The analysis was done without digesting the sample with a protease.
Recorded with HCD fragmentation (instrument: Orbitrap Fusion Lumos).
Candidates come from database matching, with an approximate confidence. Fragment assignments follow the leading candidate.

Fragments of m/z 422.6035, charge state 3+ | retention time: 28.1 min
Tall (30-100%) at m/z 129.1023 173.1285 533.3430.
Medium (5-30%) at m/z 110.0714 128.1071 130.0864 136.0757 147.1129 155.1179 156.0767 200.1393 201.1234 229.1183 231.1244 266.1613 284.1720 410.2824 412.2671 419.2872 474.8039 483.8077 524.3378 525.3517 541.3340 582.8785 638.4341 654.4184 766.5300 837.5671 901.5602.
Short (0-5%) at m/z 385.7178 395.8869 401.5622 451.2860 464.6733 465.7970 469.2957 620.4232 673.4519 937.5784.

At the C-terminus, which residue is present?
K, that is, lysine.

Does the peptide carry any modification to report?
The answer is no.

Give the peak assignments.
147.1129: y(1) | 284.1720: y(2) | 412.2671: y(3) | 525.3517: y(4) | 638.4341: y(5) | 766.5300: y(6) | 837.5671: y(7) | 419.2872: y(7)^2 | 483.8077: y(8)^2 | 533.3430: y(9)^2 | 582.8785: y(10)^2 | 201.1234: b(2) | 129.1023: y(1)-H2O | 130.0864: y(1)-NH3 | 266.1613: y(2)-H2O | 474.8039: y(8)-H2O^2 | 524.3378: y(9)-H2O^2 | 173.1285: a(2) | 200.1393: AK internal | 229.1183: VE internal | 110.0714: imm(H)

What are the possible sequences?
1) TVVEAKLIKHK	0.99

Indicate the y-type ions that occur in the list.
y1, y2, y3, y4, y5, y6, y7, y8, y9 and y10.

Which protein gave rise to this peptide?
Very long-chain specific acyl-CoA dehydrogenase, mitochondrial (ACADVL, P49748), residues 545 to 555.

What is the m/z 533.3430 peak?
The peak at m/z 533.3430 comes from y(9)^2, that is, the last 9 residues (VEAKLIKHK), charge 2+.